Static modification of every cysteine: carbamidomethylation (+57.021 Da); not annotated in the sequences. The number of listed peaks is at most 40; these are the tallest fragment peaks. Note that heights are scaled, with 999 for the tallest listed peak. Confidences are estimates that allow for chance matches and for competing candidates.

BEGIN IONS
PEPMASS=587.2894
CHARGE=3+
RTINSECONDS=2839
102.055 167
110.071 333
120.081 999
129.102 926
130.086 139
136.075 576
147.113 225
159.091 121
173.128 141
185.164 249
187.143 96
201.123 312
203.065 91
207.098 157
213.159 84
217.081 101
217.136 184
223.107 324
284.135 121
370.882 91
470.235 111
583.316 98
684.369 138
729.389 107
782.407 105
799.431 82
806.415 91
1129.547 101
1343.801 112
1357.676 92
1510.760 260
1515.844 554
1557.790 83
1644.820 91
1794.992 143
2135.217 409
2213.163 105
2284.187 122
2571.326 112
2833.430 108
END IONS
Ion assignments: {"y2 +HQ": 284.135, "y4 +SV": 470.235, "y5 +L": 583.316, "y6 +T": 684.369, "y10": 1129.547, "y12 +VE": 1357.676, "y14 +TV": 1557.790, "b2 +SD": 203.065, "imm E": 102.055, "imm H": 110.071, "imm Y": 136.075}
Best candidate: SDTVVEPYNATLSVHQ, good, 90%
Monoisotopic mass: 1758.8424 Da; Mass error: +2.2 ppm; Cleavages seen: 7 of 15; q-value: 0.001; Order taken from the database: S1-D2, T3-V4, V5-E6, P7-A10, S13-V14, H15-Q16

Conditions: The sample was prepared from Mus musculus. No digest: the peptides were measured without adding a protease. Mass spectrometer used: Q Exactive.